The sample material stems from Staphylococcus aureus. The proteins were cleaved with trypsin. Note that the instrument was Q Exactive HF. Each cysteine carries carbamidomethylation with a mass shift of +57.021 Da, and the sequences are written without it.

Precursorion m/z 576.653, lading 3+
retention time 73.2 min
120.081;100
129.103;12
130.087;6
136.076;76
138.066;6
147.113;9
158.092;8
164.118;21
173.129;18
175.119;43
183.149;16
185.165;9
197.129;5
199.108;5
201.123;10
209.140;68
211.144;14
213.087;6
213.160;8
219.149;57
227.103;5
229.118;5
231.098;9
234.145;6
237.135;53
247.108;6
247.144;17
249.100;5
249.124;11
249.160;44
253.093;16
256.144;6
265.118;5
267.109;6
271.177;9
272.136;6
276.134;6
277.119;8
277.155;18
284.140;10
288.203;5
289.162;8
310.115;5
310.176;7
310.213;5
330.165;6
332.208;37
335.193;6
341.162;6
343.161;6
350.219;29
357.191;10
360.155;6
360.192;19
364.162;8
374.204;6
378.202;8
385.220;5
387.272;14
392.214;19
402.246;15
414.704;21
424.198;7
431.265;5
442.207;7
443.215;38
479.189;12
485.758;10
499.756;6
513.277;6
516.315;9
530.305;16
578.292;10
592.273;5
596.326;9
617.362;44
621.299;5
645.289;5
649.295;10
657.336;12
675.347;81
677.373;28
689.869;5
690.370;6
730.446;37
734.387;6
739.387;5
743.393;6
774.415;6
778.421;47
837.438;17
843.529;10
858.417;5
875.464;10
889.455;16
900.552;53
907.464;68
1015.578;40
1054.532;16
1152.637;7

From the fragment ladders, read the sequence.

The precursor m/z of 576.653 at charge 3+ translates to a neutral mass of 1726.937 Da.

y ladder, read from the C-terminal end, beginning with water plus a proton (19.018):
y1 175.119: +156.101 = R
y2 288.203: +113.084 = L/I
y3 387.272: +99.069 = V
y4 516.315: +129.043 = E
y5 617.362: +101.047 = T
y6 730.446: +113.084 = L/I
y7 843.529: +113.083 = L/I
y8 900.552: +57.023 = G
y9 1015.578: +115.026 = D
y10 1152.637: +137.059 = H
Step from the final y ion to the whole peptide (MH+): 575.31 = a gap, left open

b ladder (N-terminus first), start = proton (1.007):
b2 237.135: +236.128 = a gap consistent with H + V
b3 350.219: +113.084 = L/I

b 350.219 plus y 1152.637 differs from the neutral mass plus two protons by 226.10 = a gap consistent with E + P

Reading, N- to C-terminus: [236.128 Da]L[226.10 Da]HDGLLTEVLR (unresolved stretches are given as masses). Leu and Ile weigh the same, so both are written L.

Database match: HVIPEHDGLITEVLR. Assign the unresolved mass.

236.128: HV, 236.127 by calculation
226.10: PE, 226.095 by calculation
Calculated mass 1726.937 Da; observed 1726.937 Da.

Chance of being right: 99%
Assignments:
| m/z | ion |
|---|---|
| 209.140 | a2 |
| 237.135 | b2 |
| 900.552 | y8 |
| 617.362 | y5 |
| 175.119 | y1 |
| 1015.578 | y9 |
| 443.215 | b8++ |
| 332.208 | b3-H2O |
| 730.446 | y6 |
| 350.219 | b3 |
| 414.704 | b7++ |
| 387.272 | y3 |
| 479.189 | internal PEHD |
| 843.529 | y7 |
| 649.295 | internal PEHDGL |
| 357.191 | b6++ |
| 271.177 | y2-NH3 |
| 516.315 | y4 |
| 158.092 | y1-NH3 |
| 364.162 | internal PEH |
| 1152.637 | y10 |
| 690.370 | y12++ iso1 |
| 330.165 | internal TEV |
| 499.756 | b9++ |
| 689.869 | y12++ |
| 310.115 | internal HDG |
| 310.213 | internal VIP |
| 288.203 | y2 |
Probably co-isolated: LYTVPWGTSK [z=2] - y1 147.113, y2 234.145, b2 277.155, y3 335.193, b3 378.202, y4 392.214, y5 578.292, y6 675.347, y7 774.415, y8 875.464